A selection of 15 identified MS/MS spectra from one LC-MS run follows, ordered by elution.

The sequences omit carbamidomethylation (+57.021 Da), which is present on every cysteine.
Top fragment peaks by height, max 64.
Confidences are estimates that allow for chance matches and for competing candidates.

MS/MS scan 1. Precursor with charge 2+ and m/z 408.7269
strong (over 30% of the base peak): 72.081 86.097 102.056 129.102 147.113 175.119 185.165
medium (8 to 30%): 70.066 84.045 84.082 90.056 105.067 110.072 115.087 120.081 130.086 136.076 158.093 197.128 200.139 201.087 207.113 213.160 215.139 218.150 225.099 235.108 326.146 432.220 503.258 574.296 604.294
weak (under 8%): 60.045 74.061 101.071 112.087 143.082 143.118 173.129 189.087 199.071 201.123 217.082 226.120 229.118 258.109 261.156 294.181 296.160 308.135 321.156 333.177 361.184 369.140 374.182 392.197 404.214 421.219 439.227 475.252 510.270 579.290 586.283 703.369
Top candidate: IVEAADAK (99%)
Precursor error: +0.4 ppm
Neutral mass: 815.439 Da
Identified fragments:
imm V	72.081
imm E-H2O	84.045
imm K-NH3	84.082
imm L/I	86.097
imm E	102.056
y1-H2O	129.102
y1-NH3	130.086
y1	147.113
a2	185.165
y2-H2O	200.139
y2-NH3	201.123
b2	213.160
y2	218.150
internal AAD	258.109
y3	333.177
y4	404.214
y5	475.252
y6-H2O	586.283
y6	604.294
y7	703.369

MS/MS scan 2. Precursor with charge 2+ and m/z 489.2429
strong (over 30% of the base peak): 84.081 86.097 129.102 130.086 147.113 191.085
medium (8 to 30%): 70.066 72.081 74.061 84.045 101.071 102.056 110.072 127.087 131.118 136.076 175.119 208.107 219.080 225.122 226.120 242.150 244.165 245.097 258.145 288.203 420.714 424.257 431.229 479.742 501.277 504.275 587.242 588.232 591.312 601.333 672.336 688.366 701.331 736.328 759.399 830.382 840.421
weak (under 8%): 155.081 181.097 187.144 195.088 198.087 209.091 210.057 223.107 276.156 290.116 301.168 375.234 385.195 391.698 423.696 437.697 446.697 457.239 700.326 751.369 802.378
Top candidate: M[Oxidation]AASPETVR (99%)
Precursor error: +6.6 ppm
Taxon: Caenorhabditis elegans
Neutral mass: 976.471 Da
Identified fragments:
imm P	70.066
imm V	72.081
imm T	74.061
imm E-H2O	84.045
imm E	102.056
b2-CH4SO	155.081
y1	175.119
a2	191.085
b2	219.080
b3-CH4SO	226.120
b3	290.116
y5++	301.168
y3	375.234
prec-CH4SO++	457.239
y4	504.275
y5	601.333
y6	688.366
y7	759.399

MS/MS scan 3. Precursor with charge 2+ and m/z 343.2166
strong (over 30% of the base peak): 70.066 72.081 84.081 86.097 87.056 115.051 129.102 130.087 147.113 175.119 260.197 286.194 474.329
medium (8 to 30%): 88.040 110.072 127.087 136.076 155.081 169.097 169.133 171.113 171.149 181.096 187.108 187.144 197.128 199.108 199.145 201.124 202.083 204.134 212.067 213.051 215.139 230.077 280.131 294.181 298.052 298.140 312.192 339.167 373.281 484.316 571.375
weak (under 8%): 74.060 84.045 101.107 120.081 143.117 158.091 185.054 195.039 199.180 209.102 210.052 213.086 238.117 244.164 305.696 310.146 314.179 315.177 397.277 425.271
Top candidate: GGPTIIK (95%)
Precursor error: +2.4 ppm
Taxon: Caenorhabditis elegans
Neutral mass: 684.419 Da
Identified fragments:
imm P	70.066
imm T	74.060
imm K-NH3	84.081
imm L/I	86.097
a2	87.056
imm K	101.107
b2	115.051
internal GP-CO	127.087
y1-H2O	129.102
y1-NH3	130.087
y1	147.113
internal GP	155.081
internal PT-CO	171.113
internal PT-H2O	181.096
internal TI-CO	187.144
internal TI-H2O	197.128
internal PT	199.108
internal TI	215.139
y2	260.197
y5++	286.194
internal PTI-H2O	294.181
y6-H2O++	305.696
internal PTI	312.192
y3	373.281
y4	474.329

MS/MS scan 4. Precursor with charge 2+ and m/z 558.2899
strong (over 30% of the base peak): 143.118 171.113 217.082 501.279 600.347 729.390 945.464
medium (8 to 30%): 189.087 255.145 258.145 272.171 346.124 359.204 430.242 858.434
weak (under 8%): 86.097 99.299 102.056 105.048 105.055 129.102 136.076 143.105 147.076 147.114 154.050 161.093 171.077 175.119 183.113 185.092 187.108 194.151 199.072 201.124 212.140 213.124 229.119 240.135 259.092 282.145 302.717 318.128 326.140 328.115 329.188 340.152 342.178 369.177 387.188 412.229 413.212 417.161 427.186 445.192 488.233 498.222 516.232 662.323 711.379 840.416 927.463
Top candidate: AVSEEVAASPR (99%)
Precursor error: +3.0 ppm
Taxon: Caenorhabditis elegans
Neutral mass: 1114.565 Da
Identified fragments:
imm E	102.056
a2	143.118
b2	171.113
y1	175.119
internal SP	185.092
internal VS	187.108
internal SE-CO	189.087
internal SE-H2O	199.072
internal EV-CO	201.124
internal SE	217.082
internal EV	229.119
b3-H2O	240.135
y2-NH3	255.145
b3	258.145
internal EE	259.092
y2	272.171
internal SEE-H2O	328.115
y3-NH3	342.178
internal SEE	346.124
y3	359.204
b4-H2O	369.177
b4	387.188
y4-H2O	412.229
y4-NH3	413.212
y4	430.242
internal VSEE	445.192
a5	488.233
b5-H2O	498.222
y5	501.279
b5	516.232
y6	600.347
y7-H2O	711.379
y7	729.390
y8-H2O	840.416
y8	858.434
y9	945.464

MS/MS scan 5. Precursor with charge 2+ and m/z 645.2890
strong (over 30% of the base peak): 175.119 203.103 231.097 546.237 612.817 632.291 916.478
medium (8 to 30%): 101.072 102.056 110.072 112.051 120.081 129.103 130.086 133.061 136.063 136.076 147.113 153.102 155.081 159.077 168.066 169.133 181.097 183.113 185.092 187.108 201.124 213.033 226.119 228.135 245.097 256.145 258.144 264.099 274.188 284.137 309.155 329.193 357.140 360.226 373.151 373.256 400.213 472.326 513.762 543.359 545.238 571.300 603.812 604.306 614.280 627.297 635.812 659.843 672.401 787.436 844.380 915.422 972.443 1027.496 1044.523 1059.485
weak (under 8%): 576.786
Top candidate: TESGPWPGSDEK (90%)
Precursor error: +4.9 ppm
Taxon: Caenorhabditis elegans
Neutral mass: 1288.563 Da
Identified fragments:
imm E	102.056
y1-H2O	129.103
y1-NH3	130.086
y1	147.113
a2	203.103
b2	231.097
y2-H2O	258.144
b4-H2O	357.140
y6-H2O	614.280
y6	632.291
y8	915.422
y9	972.443
y10	1059.485
Probable co-eluting peptide: M[Oxidation]PQEDEAVVVR/2 at m/z 644.82, with y1 175.119, b2 245.097, y2 274.188, y3 373.256, y4 472.326, y5 543.359, y6 672.401, y7 787.436, y8 916.478

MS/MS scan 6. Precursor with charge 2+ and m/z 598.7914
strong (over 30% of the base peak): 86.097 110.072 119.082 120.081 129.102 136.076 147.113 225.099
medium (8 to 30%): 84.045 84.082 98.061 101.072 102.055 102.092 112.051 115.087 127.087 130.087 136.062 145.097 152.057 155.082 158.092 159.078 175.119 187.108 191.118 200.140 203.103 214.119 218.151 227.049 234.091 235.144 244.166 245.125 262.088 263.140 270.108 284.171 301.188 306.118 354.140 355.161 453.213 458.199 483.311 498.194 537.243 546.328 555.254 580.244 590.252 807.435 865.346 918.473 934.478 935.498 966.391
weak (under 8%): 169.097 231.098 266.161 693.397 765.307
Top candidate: TCQNFSQLAK (99%)
Precursor error: +2.2 ppm
Taxon: Caenorhabditis elegans
Neutral mass: 1195.568 Da
Identified fragments:
imm Q-NH3	84.045
imm K-NH3	84.082
imm L/I	86.097
imm Q	101.072
imm F	120.081
y1-H2O	129.102
y1-NH3	130.087
y1	147.113
y2-H2O	200.140
y2	218.151
a2	234.091
b2	262.088
y5	546.328
y6	693.397
y7	807.435
y8-NH3	918.473
y8	935.498

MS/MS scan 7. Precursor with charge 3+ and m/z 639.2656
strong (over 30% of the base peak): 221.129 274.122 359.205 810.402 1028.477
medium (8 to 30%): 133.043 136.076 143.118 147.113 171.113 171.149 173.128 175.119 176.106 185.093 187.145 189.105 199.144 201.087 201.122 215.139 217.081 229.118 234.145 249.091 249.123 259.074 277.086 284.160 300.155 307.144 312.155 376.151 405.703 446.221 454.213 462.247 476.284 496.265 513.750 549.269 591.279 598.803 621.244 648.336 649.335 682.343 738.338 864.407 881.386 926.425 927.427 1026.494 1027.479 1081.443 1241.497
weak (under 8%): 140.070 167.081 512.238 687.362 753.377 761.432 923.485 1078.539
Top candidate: M[Oxidation]EVEAVCNNDFHFCK (99%)
Precursor error: +2.6 ppm
Taxon: Caenorhabditis elegans
Neutral mass: 1914.775 Da
Identified fragments:
imm C(cam)	133.043
y1	147.113
a2	249.091
b2-H2O	259.074
b2	277.086
y2	307.144
b3-CH4SO	312.155
b3	376.151
y3	454.213
b5-CH4SO	512.238
y4	591.279
y9++	621.244
y5	738.338
y8	1081.443
y9	1241.497

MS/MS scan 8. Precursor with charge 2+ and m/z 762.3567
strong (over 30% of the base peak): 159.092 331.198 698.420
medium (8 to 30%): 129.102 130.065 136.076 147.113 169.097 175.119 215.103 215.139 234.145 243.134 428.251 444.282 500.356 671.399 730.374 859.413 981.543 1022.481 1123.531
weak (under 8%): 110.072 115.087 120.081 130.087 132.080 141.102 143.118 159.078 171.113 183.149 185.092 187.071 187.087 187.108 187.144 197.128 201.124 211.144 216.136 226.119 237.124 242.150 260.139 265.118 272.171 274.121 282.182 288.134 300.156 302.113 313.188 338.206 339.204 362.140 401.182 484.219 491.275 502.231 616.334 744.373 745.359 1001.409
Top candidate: VDWTYENGDLPSK (99%)
Precursor error: +3.2 ppm
Taxon: Caenorhabditis elegans
Neutral mass: 1522.699 Da
Identified fragments:
y1-H2O	129.102
y1-NH3	130.087
imm Y	136.076
y1	147.113
imm W	159.092
internal LP-CO	183.149
internal PS	185.092
a2	187.108
internal LP	211.144
b2	215.103
y2-H2O	216.136
y2	234.145
internal TY-CO	237.124
internal WT-CO	260.139
internal TY	265.118
internal DW-CO	274.121
internal WT	288.134
y6-NH3++	300.156
internal DW	302.113
y3-H2O	313.188
y3	331.198
b3	401.182
y4	444.282
b4-H2O	484.219
b4	502.231
y6	616.334
y7	730.374
y8	859.413
y9	1022.481
y10	1123.531

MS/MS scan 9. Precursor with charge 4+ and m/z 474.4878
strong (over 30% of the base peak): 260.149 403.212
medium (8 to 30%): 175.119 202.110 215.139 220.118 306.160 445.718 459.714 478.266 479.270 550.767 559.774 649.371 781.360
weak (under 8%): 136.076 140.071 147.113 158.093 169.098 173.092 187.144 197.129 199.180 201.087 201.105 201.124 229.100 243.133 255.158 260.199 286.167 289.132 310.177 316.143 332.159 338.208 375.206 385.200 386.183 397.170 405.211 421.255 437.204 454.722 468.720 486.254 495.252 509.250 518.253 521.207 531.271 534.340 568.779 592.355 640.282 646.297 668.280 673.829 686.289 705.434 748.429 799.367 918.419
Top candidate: ETGNHFIHVTLDGAPMR (99%)
Precursor error: +3.4 ppm
Taxon: Caenorhabditis elegans
Neutral mass: 1893.922 Da
Identified fragments:
y1-NH3	158.093
internal AP	169.098
y1	175.119
internal TL-CO	187.144
internal TL-H2O	197.129
internal PM-CO	201.105
internal VT	201.124
y3++	202.110
internal TL	215.139
internal PM	229.100
y2-NH3	289.132
y2	306.160
y3-H2O	385.200
y3-NH3	386.183
y3	403.212
b8-H2O++	459.714
b8++	468.720
b9-H2O++	509.250
b9++	518.253
b5-H2O	521.207
y5	531.271
b10-H2O++	559.774
b10++	568.779
y6	646.297
b6-H2O	668.280
b12-H2O++	673.829
b6	686.289
b7-H2O	781.360
b7	799.367
b8-H2O	918.419

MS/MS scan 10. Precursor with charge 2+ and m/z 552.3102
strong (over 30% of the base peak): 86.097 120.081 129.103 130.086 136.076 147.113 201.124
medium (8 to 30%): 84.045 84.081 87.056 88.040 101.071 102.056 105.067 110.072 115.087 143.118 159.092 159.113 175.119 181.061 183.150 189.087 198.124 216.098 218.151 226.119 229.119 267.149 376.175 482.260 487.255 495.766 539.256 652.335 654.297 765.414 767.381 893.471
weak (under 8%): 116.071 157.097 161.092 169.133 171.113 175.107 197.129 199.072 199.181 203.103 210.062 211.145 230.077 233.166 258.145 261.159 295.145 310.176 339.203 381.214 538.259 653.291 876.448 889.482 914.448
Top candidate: LPQLLDNYK (99%)
Precursor error: +3.2 ppm
Taxon: Caenorhabditis elegans
Neutral mass: 1102.606 Da
Identified fragments:
imm Q-NH3	84.045
imm K-NH3	84.081
imm L/I	86.097
imm N	87.056
imm D	88.040
imm Q	101.071
y1-H2O	129.103
y1-NH3	130.086
imm Y	136.076
y1	147.113
a2	183.150
b2	211.145
y2	310.176
b3	339.203
y8-NH3++	487.255
y8++	495.766
y5	652.335
y6	765.414
y7-NH3	876.448
y7	893.471

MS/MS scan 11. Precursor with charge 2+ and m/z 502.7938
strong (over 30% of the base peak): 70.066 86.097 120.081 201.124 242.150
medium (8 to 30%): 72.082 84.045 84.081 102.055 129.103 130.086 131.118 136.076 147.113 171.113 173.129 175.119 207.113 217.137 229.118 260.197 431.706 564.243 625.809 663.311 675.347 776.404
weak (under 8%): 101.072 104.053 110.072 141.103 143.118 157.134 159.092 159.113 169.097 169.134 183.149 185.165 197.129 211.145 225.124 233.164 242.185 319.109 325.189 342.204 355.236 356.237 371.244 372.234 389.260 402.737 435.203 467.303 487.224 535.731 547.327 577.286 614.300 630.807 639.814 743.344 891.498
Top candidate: LGSSITWLK (99%)
Precursor error: +2.8 ppm
Taxon: Caenorhabditis elegans
Neutral mass: 1003.573 Da
Identified fragments:
imm K-NH3	84.081
imm L/I	86.097
y1-H2O	129.103
y1-NH3	130.086
a2	143.118
y1	147.113
imm W	159.092
b2	171.113
y2-H2O	242.185
y2	260.197
y4	547.327
y8	891.498

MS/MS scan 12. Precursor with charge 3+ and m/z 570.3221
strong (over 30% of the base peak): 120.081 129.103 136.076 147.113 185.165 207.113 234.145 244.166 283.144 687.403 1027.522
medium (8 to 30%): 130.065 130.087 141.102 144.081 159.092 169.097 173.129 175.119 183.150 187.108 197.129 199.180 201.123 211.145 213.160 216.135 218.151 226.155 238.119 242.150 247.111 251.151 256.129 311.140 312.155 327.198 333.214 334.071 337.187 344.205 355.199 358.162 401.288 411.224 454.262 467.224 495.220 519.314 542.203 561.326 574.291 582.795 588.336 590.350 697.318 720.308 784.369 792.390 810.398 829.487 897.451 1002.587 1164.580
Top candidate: VLEDLHTTIPASVVSK (99%)
Precursor error: +2.2 ppm
Taxon: Caenorhabditis elegans
Neutral mass: 1707.944 Da
Identified fragments:
y1-H2O	129.103
y1-NH3	130.087
y1	147.113
a2	185.165
b2	213.160
y2-H2O	216.135
y2	234.145
internal PAS-H2O	238.119
internal PAS	256.129
y3	333.214
y7++	344.205
internal PASV	355.199
internal LED	358.162
internal DLHT	467.224
internal EDLH	495.220
y5	519.314
y6	590.350
y7	687.403
y10	1002.587

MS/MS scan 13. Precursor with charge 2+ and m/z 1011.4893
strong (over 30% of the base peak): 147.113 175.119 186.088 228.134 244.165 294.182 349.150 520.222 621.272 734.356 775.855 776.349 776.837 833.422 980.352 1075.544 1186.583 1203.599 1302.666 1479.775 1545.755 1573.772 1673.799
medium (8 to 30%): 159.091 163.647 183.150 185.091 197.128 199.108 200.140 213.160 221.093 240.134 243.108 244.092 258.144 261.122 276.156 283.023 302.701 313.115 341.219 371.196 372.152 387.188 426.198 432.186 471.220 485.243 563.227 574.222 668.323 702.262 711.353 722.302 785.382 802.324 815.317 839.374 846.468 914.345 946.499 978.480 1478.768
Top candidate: YGQGADQVQELVLTDEEK (99%)
Precursor error: +2.5 ppm
Taxon: Caenorhabditis elegans
Neutral mass: 2020.964 Da
Identified fragments:
y1	147.113
internal GQ	186.088
internal QV-CO	200.140
internal LV	213.160
b2	221.093
internal QV	228.134
internal GQG	243.108
internal DQ	244.092
y2-H2O	258.144
y2	276.156
b3	349.150
internal QGAD	372.152
y3-H2O	387.188
internal DQVQ	471.220
y4	520.222
b6-H2O	574.222
y5	621.272
y6	734.356
b8-NH3	802.324
y7	833.422
y8	946.499
y9	1075.544
y10-NH3	1186.583
y10	1203.599
y11	1302.666
y13	1545.755
y15	1673.799

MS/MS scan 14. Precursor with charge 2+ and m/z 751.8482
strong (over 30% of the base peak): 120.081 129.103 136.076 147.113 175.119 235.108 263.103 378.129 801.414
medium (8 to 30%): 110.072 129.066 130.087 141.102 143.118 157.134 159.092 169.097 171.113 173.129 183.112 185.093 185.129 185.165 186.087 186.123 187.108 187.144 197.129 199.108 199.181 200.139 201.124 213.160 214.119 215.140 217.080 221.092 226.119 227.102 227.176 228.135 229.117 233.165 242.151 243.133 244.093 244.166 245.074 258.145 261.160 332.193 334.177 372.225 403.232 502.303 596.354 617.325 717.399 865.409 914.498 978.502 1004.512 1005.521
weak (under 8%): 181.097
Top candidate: DFDFITM[Oxidation]DVAGQK (99%)
Precursor error: +4.0 ppm
Neutral mass: 1501.682 Da
Identified fragments:
imm F	120.081
y1-H2O	129.103
y1-NH3	130.087
y1	147.113
internal VAG	228.135
a2	235.108
y2-NH3	258.145
b2	263.103
y3	332.193
b3	378.129
y4	403.232
y5	502.303
y6	617.325
y8-CH4SO	801.414
y8	865.409
y9-CH4SO	914.498
y9	978.502

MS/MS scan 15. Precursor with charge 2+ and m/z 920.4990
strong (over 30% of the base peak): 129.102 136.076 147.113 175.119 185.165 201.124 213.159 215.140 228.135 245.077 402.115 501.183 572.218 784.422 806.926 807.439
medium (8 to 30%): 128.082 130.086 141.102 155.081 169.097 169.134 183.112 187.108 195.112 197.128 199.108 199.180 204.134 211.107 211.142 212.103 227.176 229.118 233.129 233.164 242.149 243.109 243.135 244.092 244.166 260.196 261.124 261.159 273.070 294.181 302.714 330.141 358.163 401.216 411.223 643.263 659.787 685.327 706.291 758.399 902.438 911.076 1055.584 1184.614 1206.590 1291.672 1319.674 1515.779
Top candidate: LNPPVLGLHDVNFGYGK (90%)
Precursor error: +8.4 ppm
Taxon: Caenorhabditis elegans
Neutral mass: 1838.983 Da
Identified fragments:
y1-H2O	129.102
y1-NH3	130.086
imm Y	136.076
y1	147.113
y2-NH3	187.108
y2	204.134
b2-NH3	211.107
b2	228.135
internal PPV	294.181
y6	685.327
y14++	758.399
y15++	806.926
y11	1206.590
y12	1319.674
y14	1515.779

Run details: The study covers Caenorhabditis elegans and Homo sapiens. The digesting enzyme was trypsin. The measurements used Q Exactive HF as the mass spectrometer and HCD for fragmentation.